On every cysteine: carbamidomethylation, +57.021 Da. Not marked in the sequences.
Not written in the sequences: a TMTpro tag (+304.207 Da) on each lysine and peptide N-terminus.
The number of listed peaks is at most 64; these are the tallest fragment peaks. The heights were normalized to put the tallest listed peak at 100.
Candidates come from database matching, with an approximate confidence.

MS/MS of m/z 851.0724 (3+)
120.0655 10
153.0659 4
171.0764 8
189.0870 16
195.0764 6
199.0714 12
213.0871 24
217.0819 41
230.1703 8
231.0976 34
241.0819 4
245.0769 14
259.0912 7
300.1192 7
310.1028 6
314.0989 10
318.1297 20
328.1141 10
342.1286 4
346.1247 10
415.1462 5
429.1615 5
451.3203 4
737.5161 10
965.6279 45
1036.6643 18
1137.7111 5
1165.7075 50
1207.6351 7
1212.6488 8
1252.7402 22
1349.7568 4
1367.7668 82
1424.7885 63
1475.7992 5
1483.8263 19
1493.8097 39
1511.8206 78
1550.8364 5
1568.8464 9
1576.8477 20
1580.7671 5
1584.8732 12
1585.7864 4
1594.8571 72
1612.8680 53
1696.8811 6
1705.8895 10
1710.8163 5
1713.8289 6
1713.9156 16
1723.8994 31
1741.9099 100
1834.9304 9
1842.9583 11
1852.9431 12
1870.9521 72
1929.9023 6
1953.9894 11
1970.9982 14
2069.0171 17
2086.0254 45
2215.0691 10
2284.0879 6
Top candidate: KLDAESDGSTEETDESET
Posterior probability: 99%
Chemical formula: C91[13C]14H169N21[15N]4O47 | Theoretical neutral mass: 2550.1954 Da | Error: -0.0 ppm | Source protein: Centriolar satellite-associated tubulin polyglutamylase complex regulator 1 (Cstpp1, Q5M9F0) | Residues: 314-331 | Species: Rattus norvegicus | Order not shown by the fragments: L2-D3, T13-E17
Marked peaks: 1741.91 is b11, 1367.77 is b7, 1511.82 is b9, 1594.86 is b10-18, 1870.95 is b12, 1424.79 is b8, 1612.87 is b10, 1165.71 is b5, 965.63 is b3, 217.08 is internal ES, 1493.81 is b9-18, 231.10 is y2-18, 1723.90 is b11-18, 1252.74 is b6, 318.13 is y3-18, 1483.83 is a9, 1036.66 is b4, 2069.02 is b14-18, 189.09 is internal ST, 1713.92 is a11, 245.08 is internal DE, 199.07 is internal ES-18, 1584.87 is a10, 1852.94 is b12-18, 1842.96 is a12, 1953.99 is b13-18, 737.52 is b1, 328.11 is internal ETD-18, 120.07 is y1, 346.12 is internal ETD, 171.08 is internal ST-18, 259.09 is internal EE, 1137.71 is a5, 1349.76 is b7-18, 241.08 is internal EE-18

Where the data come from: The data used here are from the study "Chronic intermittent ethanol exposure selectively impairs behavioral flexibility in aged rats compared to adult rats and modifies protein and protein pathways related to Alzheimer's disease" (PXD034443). Species: Rattus norvegicus. Sample details: material: hippocampus; time: young adult (8 weeks old at start); tmt mix: ethanol gavage and water gavage rats; fraction: 12. Protein cleavage by trypsin. The experiment used Q Exactive HF as its mass spectrometer.